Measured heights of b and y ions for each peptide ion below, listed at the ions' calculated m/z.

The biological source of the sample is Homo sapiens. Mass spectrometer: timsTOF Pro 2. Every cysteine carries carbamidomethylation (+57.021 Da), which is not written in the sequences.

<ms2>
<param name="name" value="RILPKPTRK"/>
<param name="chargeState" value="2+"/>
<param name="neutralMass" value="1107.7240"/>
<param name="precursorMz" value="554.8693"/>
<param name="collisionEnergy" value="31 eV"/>
<mz>501.314 608.424 726.462 806.525 839.546 952.630</mz>
<intensity>100 51 69 31 91 93</intensity>
<annotation>"y4+" "b5+" "y6+" "b7+" "y7+" "y8+"</annotation>
</ms2>

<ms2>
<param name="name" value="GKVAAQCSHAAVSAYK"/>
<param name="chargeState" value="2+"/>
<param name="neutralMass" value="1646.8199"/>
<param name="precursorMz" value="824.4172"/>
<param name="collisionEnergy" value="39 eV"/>
<mz>285.192 427.266 468.245 846.447 1010.484 1081.521 1180.589 1221.568 1292.605 1363.642</mz>
<intensity>22 39 100 43 45 61 98 20 82 92</intensity>
<annotation>"b3+" "b5+" "y4+" "y8+" "b10+" "b11+" "b12+" "y11+" "y12+" "y13+"</annotation>
</ms2>

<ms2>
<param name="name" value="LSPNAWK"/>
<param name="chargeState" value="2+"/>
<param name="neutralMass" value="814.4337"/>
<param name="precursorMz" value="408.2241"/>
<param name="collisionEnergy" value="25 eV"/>
<mz>333.192 404.229 518.272 615.325 702.357</mz>
<intensity>40 46 79 100 33</intensity>
<annotation>"y2+" "y3+" "y4+" "y5+" "y6+"</annotation>
</ms2>

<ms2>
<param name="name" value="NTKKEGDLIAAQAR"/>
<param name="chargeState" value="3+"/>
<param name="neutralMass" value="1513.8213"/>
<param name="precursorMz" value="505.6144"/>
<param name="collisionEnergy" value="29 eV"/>
<mz>246.156 329.680 374.215 387.193 429.246 443.735 445.252 457.756 472.288 500.277 516.289 522.278 571.314 586.325 601.330 629.373 650.373 658.352 700.896 742.457 773.379 886.463 914.505 1043.548</mz>
<intensity>3 7 4 12 14 10 23 8 6 7 100 11 5 4 9 12 9 2 4 6 2 6 5 2</intensity>
<annotation>"y2+" "b6++" "y3+" "b7++" "y8++" "b8++" "y4+" "y9++" "b4+" "b9++" "y5+" "y10++" "b11++" "y11++" "b5+" "y6+" "y12++" "b6+" "y13++" "y7+" "b7+" "b8+" "y9+" "y10+"</annotation>
</ms2>

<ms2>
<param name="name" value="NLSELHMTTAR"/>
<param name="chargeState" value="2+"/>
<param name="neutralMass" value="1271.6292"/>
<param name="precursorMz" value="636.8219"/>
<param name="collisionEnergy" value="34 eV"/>
<mz>347.204 444.209 448.251 579.292 716.351 825.392 829.435 958.477 1045.510</mz>
<intensity>37 17 100 43 7 17 8 52 8</intensity>
<annotation>"y3+" "b4+" "y4+" "y5+" "y6+" "b7+" "y7+" "y8+" "y9+"</annotation>
</ms2>

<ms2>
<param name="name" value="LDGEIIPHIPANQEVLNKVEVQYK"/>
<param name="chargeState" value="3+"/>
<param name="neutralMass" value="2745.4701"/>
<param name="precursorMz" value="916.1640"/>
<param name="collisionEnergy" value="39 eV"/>
<mz>286.140 310.176 415.182 438.235 504.280 528.266 537.303 560.822 610.356 641.350 666.346 674.877 699.872 738.403 738.906 764.394 765.414 875.462 879.973 893.509 936.515 988.546 991.539 1005.044 1007.552 1041.073 1053.571 1105.594 1110.113 1120.636 1219.158 1219.704 1398.738 1626.849</mz>
<intensity>75 32 66 13 33 58 74 86 62 59 13 78 50 74 75 41 33 13 17 29 100 57 51 28 13 76 84 32 55 37 80 61 29 16</intensity>
<annotation>"b3+" "y2+" "b4+" "y3+" "y8++" "b5+" "y4+" "y9++" "y10++" "b6+" "y5+" "y11++" "b13++" "b7+" "y12++" "b14++" "y6+" "b8+" "y15++" "y7+" "y16++" "b9+" "b18++" "y17++" "y8+" "b19++" "y18++" "b20++" "y19++" "y9+" "b22++" "y10+" "b13+" "b15+"</annotation>
</ms2>

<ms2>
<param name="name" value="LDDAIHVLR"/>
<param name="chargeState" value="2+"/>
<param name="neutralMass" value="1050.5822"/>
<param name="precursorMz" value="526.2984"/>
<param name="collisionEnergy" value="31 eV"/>
<mz>288.203 344.145 387.271 415.182 524.330 528.266 637.414 708.452 823.478 877.478 938.505</mz>
<intensity>23 13 54 20 100 8 17 30 29 6 25</intensity>
<annotation>"y2+" "b3+" "y3+" "b4+" "y4+" "b5+" "y5+" "y6+" "y7+" "b8+" "y8+"</annotation>
</ms2>

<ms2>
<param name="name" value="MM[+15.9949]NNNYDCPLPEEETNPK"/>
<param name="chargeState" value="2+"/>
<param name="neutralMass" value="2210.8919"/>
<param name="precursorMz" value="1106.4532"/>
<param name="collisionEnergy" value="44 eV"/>
<mz>244.166 358.208 588.299 621.212 717.341 943.437 1059.333 1153.573 1269.470 1313.604 1428.631 1591.694</mz>
<intensity>32 83 36 30 46 57 71 100 46 16 30 20</intensity>
<annotation>"y2+" "y3+" "y5+" "b5+" "y6+" "y8+" "b8+" "y10+" "b10+" "y11+" "y12+" "y13+"</annotation>
</ms2>

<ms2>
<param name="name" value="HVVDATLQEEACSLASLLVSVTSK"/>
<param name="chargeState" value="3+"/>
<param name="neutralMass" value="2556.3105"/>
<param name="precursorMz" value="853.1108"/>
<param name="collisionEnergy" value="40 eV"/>
<mz>336.203 432.732 497.254 521.293 522.267 561.775 597.293 620.361 623.315 733.445 736.399 846.529 856.401 864.457 933.562 1004.599 1193.580 1204.715 1353.610 1364.745 1435.782 1440.642</mz>
<intensity>27 66 84 49 45 26 62 13 12 62 55 13 12 44 100 48 12 82 24 29 26 34</intensity>
<annotation>"b3+" "b8++" "b9++" "y5+" "b5+" "b10++" "b11++" "y6+" "b6+" "y7+" "b7+" "y8+" "b16++" "b8+" "y9+" "y10+" "b11+" "y12+" "b12+" "y13+" "y14+" "b13+"</annotation>
</ms2>

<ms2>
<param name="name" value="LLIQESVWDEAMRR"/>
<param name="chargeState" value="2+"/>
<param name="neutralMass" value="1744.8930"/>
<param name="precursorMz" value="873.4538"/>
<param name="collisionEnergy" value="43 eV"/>
<mz>462.261 468.318 533.298 597.361 662.340 684.393 777.367 783.461 963.447 1278.590 1571.789</mz>
<intensity>67 49 32 42 100 15 14 81 14 29 15</intensity>
<annotation>"y3+" "b4+" "y4+" "b5+" "y5+" "b6+" "y6+" "b7+" "y7+" "y10+" "b13+"</annotation>
</ms2>